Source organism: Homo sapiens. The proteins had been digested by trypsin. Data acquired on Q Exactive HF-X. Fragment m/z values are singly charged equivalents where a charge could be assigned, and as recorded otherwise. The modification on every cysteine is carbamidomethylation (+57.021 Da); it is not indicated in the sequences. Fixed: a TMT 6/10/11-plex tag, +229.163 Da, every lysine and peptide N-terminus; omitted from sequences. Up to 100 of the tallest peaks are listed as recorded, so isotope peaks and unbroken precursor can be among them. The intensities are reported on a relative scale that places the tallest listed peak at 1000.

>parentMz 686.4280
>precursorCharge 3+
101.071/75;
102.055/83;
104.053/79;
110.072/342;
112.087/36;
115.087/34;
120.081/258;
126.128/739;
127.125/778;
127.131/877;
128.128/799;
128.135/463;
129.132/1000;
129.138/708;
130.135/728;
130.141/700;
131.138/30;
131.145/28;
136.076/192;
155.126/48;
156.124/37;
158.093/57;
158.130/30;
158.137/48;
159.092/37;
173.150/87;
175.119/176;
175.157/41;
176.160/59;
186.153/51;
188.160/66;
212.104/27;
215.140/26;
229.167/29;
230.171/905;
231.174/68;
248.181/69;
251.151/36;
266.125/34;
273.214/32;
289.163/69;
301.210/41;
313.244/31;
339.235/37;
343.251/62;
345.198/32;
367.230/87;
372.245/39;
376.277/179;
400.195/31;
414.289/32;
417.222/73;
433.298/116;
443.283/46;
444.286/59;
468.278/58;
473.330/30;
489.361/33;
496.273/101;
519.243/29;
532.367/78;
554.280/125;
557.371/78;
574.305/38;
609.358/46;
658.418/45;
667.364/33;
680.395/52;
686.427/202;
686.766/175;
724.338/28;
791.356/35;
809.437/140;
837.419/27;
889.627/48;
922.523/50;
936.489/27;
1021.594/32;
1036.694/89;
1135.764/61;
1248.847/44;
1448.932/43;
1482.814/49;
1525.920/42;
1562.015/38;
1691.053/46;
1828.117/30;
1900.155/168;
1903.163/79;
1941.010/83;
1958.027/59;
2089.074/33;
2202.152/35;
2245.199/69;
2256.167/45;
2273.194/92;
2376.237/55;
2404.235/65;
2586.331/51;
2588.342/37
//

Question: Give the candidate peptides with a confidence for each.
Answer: HELAEIVFKVGK 99%

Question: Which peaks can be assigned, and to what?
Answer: 102.055 [immonium E]; 110.072 [immonium H]; 120.081 [immonium F]; 126.128 [reporter ion]; 127.125 [reporter ion]; 127.131 [reporter ion]; 128.128 [reporter ion]; 128.135 [reporter ion]; 129.132 [reporter ion]; 129.138 [reporter ion]; 130.135 [reporter ion]; 130.141 [reporter ion]; 131.138 [reporter ion]; 131.145 [reporter ion]; 230.171 [whole tag]; 231.174 [whole tag isotope]; 339.235 [a1+]; 367.230 [b1+]; 376.277 [y1+]; 433.298 [y2+]; 468.278 [a2+]; 496.273 [b2+]; 532.367 [y3+]; 609.358 [b3+]; 680.395 [b4+]; 686.427 [prec+++]; 686.766 [prec+++ isotope]; 809.437 [b5+]; 889.627 [y4+]; 922.523 [b6+]; 1021.594 [b7+]; 1036.694 [y5+]; 1135.764 [y6+]; 1248.847 [y7+]; 1448.932 [y9+]; 1525.920 [b9+]; 1562.015 [y10+]; 1691.053 [y11+]